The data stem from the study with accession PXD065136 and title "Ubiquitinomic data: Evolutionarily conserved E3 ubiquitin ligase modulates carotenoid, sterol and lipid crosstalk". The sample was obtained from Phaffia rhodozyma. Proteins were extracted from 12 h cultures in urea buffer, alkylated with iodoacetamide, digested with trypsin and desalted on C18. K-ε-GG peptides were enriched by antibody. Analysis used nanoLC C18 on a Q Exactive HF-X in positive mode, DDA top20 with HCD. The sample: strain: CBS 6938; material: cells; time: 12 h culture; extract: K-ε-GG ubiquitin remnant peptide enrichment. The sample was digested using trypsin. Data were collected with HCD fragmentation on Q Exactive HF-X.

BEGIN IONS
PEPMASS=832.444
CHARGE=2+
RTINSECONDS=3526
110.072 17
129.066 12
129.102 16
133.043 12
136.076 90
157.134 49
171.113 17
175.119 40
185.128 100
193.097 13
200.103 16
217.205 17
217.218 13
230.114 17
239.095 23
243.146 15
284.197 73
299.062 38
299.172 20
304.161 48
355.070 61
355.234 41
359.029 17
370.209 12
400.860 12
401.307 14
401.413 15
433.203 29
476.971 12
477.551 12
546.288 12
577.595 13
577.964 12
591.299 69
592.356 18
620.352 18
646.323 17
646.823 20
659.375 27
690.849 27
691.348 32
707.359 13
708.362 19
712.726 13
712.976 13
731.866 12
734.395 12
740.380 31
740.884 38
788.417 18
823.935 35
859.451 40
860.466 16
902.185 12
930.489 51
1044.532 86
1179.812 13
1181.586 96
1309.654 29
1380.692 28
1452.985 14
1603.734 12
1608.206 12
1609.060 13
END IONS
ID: AIVAQHNAAELIEER (0.99)
Modified residues: none
Explained intensity: 66%
Cleavages seen: 13 of 14
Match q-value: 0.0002
Measured neutral mass: 1662.873 Da
Matched peaks: 110.07 = immonium H; 157.13 = a2; 171.11 = internal-VA; 175.12 = y1; 185.13 = b2; 200.10 = internal-AQ; 284.20 = b3; 299.17 = internal-VAQ; 304.16 = y2; 355.23 = b4; 433.20 = y3; 546.29 = y4; 591.30 = y10^2; 592.36 = a6; 620.35 = b6; 646.32 = y11-H2O^2; 646.82 = y11-H2O^2+i; 659.38 = y5; 690.85 = y12^2; 691.35 = y12^2+i; 731.87 = y13-NH3^2; 734.40 = b7; 740.38 = y13^2; 740.88 = y13^2+i; 788.42 = y6; 823.94 = precursor-NH3^2; 859.45 = y7; 930.49 = y8; 1044.53 = y9; 1181.59 = y10; 1309.65 = y11; 1380.69 = y12